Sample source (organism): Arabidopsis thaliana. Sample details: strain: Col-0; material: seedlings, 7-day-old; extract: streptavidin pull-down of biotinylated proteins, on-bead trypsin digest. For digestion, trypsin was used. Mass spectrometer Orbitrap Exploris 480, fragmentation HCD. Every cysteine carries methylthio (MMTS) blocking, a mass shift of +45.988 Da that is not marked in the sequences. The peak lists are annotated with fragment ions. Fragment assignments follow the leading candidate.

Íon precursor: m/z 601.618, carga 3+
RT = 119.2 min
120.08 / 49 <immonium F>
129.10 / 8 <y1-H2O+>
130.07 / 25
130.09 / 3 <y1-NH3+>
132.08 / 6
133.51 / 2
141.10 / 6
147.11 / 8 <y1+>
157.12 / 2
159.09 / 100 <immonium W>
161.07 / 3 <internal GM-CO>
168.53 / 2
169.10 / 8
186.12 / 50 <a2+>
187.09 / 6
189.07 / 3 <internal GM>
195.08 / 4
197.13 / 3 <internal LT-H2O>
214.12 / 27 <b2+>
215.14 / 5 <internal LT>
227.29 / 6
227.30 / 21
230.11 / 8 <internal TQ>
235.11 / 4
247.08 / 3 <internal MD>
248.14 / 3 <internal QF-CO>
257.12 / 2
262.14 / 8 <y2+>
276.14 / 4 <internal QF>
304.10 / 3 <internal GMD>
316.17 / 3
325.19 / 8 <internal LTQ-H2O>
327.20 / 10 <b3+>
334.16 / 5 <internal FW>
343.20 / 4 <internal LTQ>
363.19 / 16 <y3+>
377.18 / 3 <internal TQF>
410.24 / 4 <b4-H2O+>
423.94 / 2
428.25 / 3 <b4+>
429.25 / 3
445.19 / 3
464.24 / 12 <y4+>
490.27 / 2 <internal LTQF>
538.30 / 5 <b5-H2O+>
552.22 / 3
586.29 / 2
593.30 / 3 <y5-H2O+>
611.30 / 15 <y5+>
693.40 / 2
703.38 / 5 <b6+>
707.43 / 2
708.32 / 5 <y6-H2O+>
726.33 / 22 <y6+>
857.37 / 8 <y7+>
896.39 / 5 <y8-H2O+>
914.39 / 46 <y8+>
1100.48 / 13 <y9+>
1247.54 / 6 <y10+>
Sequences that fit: {"NVLTQFWGMDFTTDK": "very strong, 99%"}
Molecular formula: C82H119N19O25S
Calculated monoisotopic mass: 1801.8345 Da
Explained intensity: 81%
Cleavages seen: 13 of 14
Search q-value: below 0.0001
Protein match: Small ribosomal subunit protein eS1y (RPS3AB, Q42262)
Position in protein: 95-109
Organism: Arabidopsis thaliana
Measured neutral mass: 1801.832 Da